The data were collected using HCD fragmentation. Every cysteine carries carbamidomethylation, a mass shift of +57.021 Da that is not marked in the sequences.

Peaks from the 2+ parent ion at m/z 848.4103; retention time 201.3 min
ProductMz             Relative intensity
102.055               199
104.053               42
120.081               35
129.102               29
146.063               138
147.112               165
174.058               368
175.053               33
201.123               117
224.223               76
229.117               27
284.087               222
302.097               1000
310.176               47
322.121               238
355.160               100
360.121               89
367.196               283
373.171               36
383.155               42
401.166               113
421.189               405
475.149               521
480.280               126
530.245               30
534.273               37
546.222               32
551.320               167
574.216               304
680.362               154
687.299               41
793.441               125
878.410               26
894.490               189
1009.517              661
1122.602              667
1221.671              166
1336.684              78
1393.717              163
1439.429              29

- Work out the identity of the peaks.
  y1 +K 147.112; y2 +Y 310.176; y3 +G 367.196; y4 +L 480.280; y5 +A 551.320; y6 +E 680.362; y7 +L 793.441; y8 +T 894.490; y9 +D 1009.517; y10 +L 1122.602; y11 +V 1221.671; y12 +D 1336.684; y13 +G 1393.717; b1 +(ac)-M 174.058; b3 +EG 360.121; b4 +D 475.149; b5 +V 574.216; b6 +L 687.299; y1-H2O 129.102; a1 146.063; a5 546.222; internal-LD-CO 201.123; internal-LD 229.117; internal-EGD-H2O 284.087; internal-EGD 302.097; internal-EGDV 401.166; imm E 102.055; imm M 104.053

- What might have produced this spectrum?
  (ac)-MEGDVLDTLEALGYK (prob. 99%)

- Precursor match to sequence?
  theoretical_mz=848.4109; error=-0.7 ppm.

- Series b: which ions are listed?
  b1, b3, b4, b5 and b6.